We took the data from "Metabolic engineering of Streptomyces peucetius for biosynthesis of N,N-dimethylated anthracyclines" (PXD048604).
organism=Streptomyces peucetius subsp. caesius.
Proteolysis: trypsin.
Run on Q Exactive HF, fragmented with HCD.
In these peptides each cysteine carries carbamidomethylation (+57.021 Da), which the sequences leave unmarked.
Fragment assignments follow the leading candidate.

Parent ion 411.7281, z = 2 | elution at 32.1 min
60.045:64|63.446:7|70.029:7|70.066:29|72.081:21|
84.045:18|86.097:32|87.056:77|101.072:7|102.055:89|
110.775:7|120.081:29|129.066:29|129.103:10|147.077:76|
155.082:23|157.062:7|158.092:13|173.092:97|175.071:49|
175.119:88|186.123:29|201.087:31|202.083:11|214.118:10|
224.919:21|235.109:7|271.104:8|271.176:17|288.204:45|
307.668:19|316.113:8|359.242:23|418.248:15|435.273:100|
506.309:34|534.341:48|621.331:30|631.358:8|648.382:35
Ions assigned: 60.05 is a1; 72.08 is imm. V; 86.10 is imm. L/I; 87.06 is imm. N; 120.08 is imm. F; 147.08 is a2; 157.06 is b2-18; 158.09 is y1-17; 175.07 is b2; 175.12 is y1; 186.12 is int NV-28; 202.08 is int SN; 214.12 is int NV; 271.10 is b3-18; 271.18 is y2-17; 288.20 is y2; 418.25 is y3-17; 435.27 is y3; 534.34 is y4; 631.36 is y5-17; 648.38 is y5
Rank 1: SSNVFLR, probability 99%
PTMs: none | Formula: C36H59N11O11 | Precursor mass error: +2.5 ppm | Protein: Pup--protein ligase (pafA, A0ABY6I4L8) | Location: 43-49 | Species: Streptomyces peucetius | Measured neutral mass: 821.442 Da | Residues the ladder does not order: none